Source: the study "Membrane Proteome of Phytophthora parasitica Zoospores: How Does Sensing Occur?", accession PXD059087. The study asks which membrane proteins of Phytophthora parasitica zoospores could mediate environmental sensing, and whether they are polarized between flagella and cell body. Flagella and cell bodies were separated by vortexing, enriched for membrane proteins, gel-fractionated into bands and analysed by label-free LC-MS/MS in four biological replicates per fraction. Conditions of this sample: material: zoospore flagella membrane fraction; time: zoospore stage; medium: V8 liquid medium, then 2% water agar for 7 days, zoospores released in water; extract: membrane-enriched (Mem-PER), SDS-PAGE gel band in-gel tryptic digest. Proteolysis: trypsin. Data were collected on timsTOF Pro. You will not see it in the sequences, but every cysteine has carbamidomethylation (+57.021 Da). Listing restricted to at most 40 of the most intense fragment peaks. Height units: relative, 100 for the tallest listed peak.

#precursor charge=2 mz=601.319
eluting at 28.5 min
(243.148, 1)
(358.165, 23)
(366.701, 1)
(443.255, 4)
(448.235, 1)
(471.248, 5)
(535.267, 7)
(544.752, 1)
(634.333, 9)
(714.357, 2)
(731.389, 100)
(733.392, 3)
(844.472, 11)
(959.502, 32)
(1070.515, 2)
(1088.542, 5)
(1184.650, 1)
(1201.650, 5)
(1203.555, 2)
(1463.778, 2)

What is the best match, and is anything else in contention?
LEDLPVSLCR
Conf.: 0.99
Competing matches: n/a

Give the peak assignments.
m/z 358.17: b3
m/z 448.24: y3
m/z 471.25: b4
m/z 535.27: y4
m/z 634.33: y5
m/z 714.36: y6-NH3
m/z 731.39: y6
m/z 844.47: y7
m/z 959.50: y8
m/z 1088.54: y9

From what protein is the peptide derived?
Uncharacterized protein (L916_14583, W2IH92), residues 20 to 29 (not unique: other genes encoding it, 5).